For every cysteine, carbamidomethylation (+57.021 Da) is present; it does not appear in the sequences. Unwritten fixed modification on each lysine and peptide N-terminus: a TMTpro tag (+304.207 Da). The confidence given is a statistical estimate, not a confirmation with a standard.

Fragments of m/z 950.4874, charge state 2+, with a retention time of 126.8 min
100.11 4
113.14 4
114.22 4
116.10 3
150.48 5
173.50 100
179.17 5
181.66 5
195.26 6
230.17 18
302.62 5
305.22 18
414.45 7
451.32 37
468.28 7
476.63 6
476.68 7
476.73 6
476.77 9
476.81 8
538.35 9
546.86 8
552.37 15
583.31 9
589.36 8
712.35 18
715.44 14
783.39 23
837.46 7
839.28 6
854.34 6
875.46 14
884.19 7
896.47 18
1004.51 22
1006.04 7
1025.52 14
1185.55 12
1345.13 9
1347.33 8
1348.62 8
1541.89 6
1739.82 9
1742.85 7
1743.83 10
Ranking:
#1 YDEAIECYTK | near certain
Mods: only the fixed ones | Elemental formula: C72[13C]14H132N14[15N]4O27S | Calculated mass: 1898.9581 Da | Backbone bonds with an ion: 9 of 9 | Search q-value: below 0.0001 | Source protein: RNA polymerase II-associated protein 3 (Rpap3, Q9D706) | Observed mass: 1898.960 Da
Fragment annotation: 451.32 (y1); 552.37 (y2); 715.44 (y3); 875.46 (y4); 1004.51 (y5); 468.28 (b1); 583.31 (b2); 712.35 (b3); 783.39 (b4); 896.47 (b5); 1025.52 (b6); 1185.55 (b7); 1348.62 (b8); 305.22 (intact tag)

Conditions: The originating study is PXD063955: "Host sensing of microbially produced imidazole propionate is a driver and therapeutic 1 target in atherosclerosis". Sample species: Mus musculus. Proteolytic enzyme: trypsin. The spectra come from Orbitrap Fusion, and fragmentation was by HCD.